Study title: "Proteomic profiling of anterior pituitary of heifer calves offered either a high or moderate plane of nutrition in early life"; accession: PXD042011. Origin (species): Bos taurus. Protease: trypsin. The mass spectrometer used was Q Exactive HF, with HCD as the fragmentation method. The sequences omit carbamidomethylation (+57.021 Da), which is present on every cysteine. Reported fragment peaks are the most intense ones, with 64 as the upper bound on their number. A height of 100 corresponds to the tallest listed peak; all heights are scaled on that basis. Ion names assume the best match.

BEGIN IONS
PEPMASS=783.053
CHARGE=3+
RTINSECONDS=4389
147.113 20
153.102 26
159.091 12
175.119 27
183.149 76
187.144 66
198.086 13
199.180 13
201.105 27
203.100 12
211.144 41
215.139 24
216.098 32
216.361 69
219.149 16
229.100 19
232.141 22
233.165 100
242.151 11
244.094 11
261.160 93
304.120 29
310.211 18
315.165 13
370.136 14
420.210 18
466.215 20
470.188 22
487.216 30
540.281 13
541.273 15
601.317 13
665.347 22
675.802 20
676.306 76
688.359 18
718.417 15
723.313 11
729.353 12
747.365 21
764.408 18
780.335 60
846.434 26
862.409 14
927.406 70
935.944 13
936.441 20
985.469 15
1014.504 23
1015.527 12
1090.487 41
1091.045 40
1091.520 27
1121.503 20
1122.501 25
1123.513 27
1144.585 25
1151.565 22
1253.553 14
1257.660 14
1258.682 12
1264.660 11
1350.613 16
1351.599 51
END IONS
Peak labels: {"y1 +K": 147.113, "y4 +SGE": 420.210, "y7 +STD": 723.313, "y8 +G": 780.335, "y9 +F": 927.406, "y10 +Y": 1090.487, "b7": 718.417, "b11": 1144.585, "b12 +L": 1257.660, "y3-H2O": 315.165}
Hits:
* GPLLHISPAEELYFGSTDSGEK | 90%
Modified residues: none | Intensity explained: 17% | Bonds covered: 8 of 21 | From protein: Motile sperm domain containing 2 (MOSPD2, A0AAA9T770) | Position in protein: 331-352 | Measured neutral mass: 2346.137 Da | Order taken from the database: G1-S7, P8-E11, S16-D18, S19-E21